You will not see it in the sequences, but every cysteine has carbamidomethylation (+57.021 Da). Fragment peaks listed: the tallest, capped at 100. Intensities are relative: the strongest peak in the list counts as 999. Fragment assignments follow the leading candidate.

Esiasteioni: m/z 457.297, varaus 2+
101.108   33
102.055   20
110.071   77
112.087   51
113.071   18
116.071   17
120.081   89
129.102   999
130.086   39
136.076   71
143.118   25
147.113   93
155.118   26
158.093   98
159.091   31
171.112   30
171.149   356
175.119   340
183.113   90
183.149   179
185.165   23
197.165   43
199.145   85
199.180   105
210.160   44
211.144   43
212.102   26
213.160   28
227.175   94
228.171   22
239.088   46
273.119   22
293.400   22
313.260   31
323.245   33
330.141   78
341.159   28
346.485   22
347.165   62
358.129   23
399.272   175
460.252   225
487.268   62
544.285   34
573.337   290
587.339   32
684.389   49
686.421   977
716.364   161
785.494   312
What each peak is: 101.108 (a1) | 112.087 (Imm-R-NH3) | 143.118 (internal IG-CO) | 158.093 (y1-NH3) | 171.112 (internal IG) | 175.119 (y1) | 185.165 (internal VI-CO) | 199.180 (internal II-CO) | 210.160 (b2-H2O) | 211.144 (b2-NH3) | 213.160 (internal VI) | 227.175 (internal II) | 228.171 (b2) | 273.119 (y2-NH3) | 313.260 (a3) | 323.245 (b3-H2O) | 330.141 (y3-NH3) | 347.165 (y3) | 460.252 (y4) | 573.337 (y5) | 686.421 (y6) | 785.494 (y7)
Best hit: KVIIIGDR - 0.99
PTMs: none | Formula: C41H76N12O11 | Explained intensity: 50% | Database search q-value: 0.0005

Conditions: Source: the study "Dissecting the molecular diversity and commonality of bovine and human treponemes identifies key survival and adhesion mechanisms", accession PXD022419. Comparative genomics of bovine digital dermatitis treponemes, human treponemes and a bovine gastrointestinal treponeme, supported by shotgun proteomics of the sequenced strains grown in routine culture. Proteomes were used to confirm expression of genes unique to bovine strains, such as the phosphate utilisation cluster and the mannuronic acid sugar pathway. Recorded for this sample: organism: Treponema pedis; material: cell pellet. For digestion, trypsin was used. Tandem mass spectra were obtained on Q Exactive.